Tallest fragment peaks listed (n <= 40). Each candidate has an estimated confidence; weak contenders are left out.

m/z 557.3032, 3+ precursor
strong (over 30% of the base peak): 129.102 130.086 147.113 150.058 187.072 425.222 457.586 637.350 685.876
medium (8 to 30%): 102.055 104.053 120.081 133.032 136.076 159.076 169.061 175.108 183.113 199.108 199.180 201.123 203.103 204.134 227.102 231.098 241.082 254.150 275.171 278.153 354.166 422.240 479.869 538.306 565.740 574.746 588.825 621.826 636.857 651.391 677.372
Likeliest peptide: EGIPPDQQ[Deamidated]RLIFAGK
Conf.: possible, 50%
Could also be: EGIPPDQ[Deamidated]QRLIFAGK (possible, 45%)
The fragments leave the site open.
Precursor neutral mass: 1668.888 Da
Fragment annotation (top candidate):
m/z 685.876: y12 2+
m/z 457.586: y12 3+
m/z 637.350: y11 2+
m/z 147.113: y1
m/z 187.072: b2
m/z 130.086: y1-NH3
m/z 129.102: y1-H2O
m/z 204.134: y2
m/z 120.081: imm(F)
m/z 102.055: a1
m/z 169.061: b2-H2O
m/z 275.171: y3
m/z 588.825: y10 2+
m/z 159.076: a2
m/z 422.240: y4

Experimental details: Taxonomy: Homo sapiens. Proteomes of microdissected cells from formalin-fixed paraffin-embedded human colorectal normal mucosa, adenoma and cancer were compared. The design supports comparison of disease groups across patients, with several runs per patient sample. Sample conditions: material: colorectal tissue, microdissected cells (FFPE); clinical group: adenoma. Cleavage enzyme: trypsin. Fragmentation | HCD.